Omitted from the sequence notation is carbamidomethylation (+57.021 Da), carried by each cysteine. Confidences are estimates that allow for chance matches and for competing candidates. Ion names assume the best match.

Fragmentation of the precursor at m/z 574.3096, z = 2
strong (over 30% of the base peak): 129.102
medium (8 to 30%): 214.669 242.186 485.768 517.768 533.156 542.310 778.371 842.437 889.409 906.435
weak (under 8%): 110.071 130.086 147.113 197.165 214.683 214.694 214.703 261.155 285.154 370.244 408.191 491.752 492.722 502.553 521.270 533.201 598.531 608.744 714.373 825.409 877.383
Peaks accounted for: 147.113 y1, 261.155 y2, 408.191 y3, 521.270 y4, 778.371 y6, 906.435 y7, 517.768 y8++, 242.186 b2, 370.244 b3, 129.102 y1-H2O, 130.086 y1-NH3, 714.373 y6-CH4SO, 842.437 y7-CH4SO, 889.409 y7-NH3, 485.768 y8-CH4SO++, 542.310 prec-CH4SO++
Interpretation: IKQEQLM[+15.9949]NK [99%]
PTMs: oxidation on M7; Mass error: -1.8 ppm; Backbone bonds with an ion: 7 of 8; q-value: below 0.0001; Protein match: Small ribosomal subunit protein uS15m (Mrps15, Q9DC71); Location: 107-115; Precursor neutral mass: 1146.605 Da; Order taken from the database: E4-Q5

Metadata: organism=Mus musculus. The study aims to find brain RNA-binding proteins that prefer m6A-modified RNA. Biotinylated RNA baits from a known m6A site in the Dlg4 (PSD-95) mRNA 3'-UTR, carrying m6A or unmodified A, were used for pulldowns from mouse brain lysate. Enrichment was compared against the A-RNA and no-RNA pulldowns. Enzyme used for proteolysis: trypsin. Data acquired on Q Exactive HF.